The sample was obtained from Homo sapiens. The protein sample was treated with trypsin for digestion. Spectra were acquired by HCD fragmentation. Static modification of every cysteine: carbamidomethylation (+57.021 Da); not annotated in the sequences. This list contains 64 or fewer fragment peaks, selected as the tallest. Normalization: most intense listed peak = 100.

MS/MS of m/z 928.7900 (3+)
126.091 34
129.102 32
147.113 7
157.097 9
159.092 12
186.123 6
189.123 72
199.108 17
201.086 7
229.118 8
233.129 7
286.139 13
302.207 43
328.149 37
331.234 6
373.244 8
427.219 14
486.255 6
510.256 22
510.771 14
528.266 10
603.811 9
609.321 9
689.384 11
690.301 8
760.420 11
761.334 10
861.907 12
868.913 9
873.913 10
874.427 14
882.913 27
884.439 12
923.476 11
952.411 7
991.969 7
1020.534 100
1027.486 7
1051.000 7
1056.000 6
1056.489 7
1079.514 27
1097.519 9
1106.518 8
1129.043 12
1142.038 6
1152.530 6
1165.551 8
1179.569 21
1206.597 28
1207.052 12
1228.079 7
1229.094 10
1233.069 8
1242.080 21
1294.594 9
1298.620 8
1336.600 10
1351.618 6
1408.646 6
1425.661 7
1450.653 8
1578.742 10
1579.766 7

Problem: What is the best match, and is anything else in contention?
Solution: (ac)-GVEVTVGHEQEEGGKWPYAGTAEAIK, probability 0.99

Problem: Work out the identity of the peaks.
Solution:
  129.102 y1-H2O
  147.113 y1
  157.097 internal-VG
  159.092 W immonium
  186.123 internal-GK
  199.108 b2
  201.086 internal-AE
  229.118 internal-VE
  328.149 b3
  331.234 y3
  427.219 b4
  510.256 b5-H2O
  510.771 y10^2+
  528.266 b5
  603.811 y11^2+
  609.321 b6-H2O
  689.384 y7
  760.420 y8
  873.913 b16-H2O^2+
  882.913 b16^2+
  923.476 y9
  1020.534 y10
  1051.000 y19^2+
  1079.514 y20^2+
  1129.043 y21^2+
  1179.569 y22^2+
  1229.094 y23^2+
  1336.600 b12
  1450.653 b14
  1578.742 b15